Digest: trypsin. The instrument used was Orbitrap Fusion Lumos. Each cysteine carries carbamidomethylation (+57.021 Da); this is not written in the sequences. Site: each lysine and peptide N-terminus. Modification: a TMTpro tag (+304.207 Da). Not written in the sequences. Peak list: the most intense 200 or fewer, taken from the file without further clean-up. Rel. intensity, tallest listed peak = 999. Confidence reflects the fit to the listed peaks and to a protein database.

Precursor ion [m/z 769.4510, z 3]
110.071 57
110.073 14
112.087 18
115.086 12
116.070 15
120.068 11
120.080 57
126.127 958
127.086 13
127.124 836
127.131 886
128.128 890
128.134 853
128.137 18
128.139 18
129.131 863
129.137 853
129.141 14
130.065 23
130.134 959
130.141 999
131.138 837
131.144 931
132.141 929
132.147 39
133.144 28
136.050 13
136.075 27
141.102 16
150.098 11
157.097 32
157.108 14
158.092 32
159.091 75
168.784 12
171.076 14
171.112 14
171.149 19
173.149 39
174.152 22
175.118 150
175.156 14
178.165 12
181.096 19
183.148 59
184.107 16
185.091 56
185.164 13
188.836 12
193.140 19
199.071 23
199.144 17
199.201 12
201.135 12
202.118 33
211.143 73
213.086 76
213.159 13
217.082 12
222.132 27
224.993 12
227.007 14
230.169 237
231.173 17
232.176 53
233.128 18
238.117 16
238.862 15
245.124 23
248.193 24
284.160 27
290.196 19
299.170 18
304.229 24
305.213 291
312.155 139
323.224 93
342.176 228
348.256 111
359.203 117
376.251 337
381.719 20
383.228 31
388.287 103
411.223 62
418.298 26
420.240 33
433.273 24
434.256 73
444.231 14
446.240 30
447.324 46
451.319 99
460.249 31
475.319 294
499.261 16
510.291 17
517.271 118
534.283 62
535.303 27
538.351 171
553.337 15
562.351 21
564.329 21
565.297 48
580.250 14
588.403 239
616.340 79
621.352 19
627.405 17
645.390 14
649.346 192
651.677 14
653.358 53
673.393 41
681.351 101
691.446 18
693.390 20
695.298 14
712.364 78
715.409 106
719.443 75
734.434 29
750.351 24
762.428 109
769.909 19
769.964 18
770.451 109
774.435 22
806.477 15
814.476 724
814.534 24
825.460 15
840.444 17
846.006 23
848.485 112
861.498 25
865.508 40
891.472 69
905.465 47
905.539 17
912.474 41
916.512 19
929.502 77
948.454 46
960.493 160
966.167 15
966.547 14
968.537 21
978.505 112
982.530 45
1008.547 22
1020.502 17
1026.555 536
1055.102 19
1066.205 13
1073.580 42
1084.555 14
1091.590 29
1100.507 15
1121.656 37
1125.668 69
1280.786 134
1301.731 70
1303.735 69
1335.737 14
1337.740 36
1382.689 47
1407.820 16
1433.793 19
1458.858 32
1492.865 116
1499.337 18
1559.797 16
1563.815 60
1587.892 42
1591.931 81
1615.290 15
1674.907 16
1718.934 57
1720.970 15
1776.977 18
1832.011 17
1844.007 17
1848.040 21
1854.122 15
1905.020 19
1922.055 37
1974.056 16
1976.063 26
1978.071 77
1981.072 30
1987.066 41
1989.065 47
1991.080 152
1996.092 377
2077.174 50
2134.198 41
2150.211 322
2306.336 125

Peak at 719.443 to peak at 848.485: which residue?
It works out to 129.042, which fits glutamate (E) (residue mass 129.043).

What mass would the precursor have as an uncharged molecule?
It is 2305.331 Da, since (m/z − 1.00728) × 3 gives that value.

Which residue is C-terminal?
That is arginine (R).

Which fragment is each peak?
175.118 = y1 +R, 359.203 = y3 +PS, 460.249 = y4 +T, 517.271 = y5 +G, 616.340 = y6 +V, 715.409 = y7 +V, 814.476 = y8 +V, 929.502 = y9 +D, 1026.555 = y10 +P, 1458.858 = y11 +K, 1587.892 = y12 +E, 1718.934 = y13 +M, 1832.011 = y14 +L, 916.512 = y14++, 376.251 = b1 +A, 475.319 = b2 +V, 588.403 = b3 +L, 719.443 = b4 +M, 848.485 = b5 +E, 1280.786 = b6 +K, 1492.865 = b8 +PD, 1591.931 = b9 +V, 846.006 = b10++ +V, 157.108 = y1-H2O, 158.092 = y1-NH3, 245.124 = y2-NH3, 342.176 = y3-NH3, 499.261 = y5-H2O, 912.474 = y9-NH3, 1008.547 = y10-H2O, 348.256 = a1, 447.324 = a2, 691.446 = a4, 2306.336 = precursor, 157.097 = internal-VG, 171.149 = internal-VV-CO, 185.091 = internal-PS, 185.164 = internal-VL-CO, 199.144 = internal-VV, 213.086 = internal-PD, 213.159 = internal-VL, 312.155 = internal-PDV, 411.223 = internal-PDVV, 510.291 = internal-PDVVV, 562.351 = internal-EK, 645.390 = internal-KPD, 693.390 = internal-MEK, 774.435 = internal-EKPD, 806.477 = internal-LMEK, 112.087 = imm R-NH3, 305.213 = cleaved tag, 126.127 = reporter ion, 127.124 = reporter ion, 127.131 = reporter ion, 128.128 = reporter ion, 128.134 = reporter ion, 128.137 = reporter ion, 128.139 = reporter ion, 129.131 = reporter ion, 129.137 = reporter ion, 129.141 = reporter ion, 130.134 = reporter ion, 130.141 = reporter ion, 131.138 = reporter ion, 131.144 = reporter ion, 132.141 = reporter ion, 132.147 = reporter ion, 133.144 = reporter ion

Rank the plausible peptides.
* AVLMEKPDVVVGTPSR (0.99)
Probably mixed in: EMFPYEASTPTGISASCR [z=3] - 565.297 = b2, 580.250 = y5, 712.364 = b3, 750.351 = y7, 948.454 = y9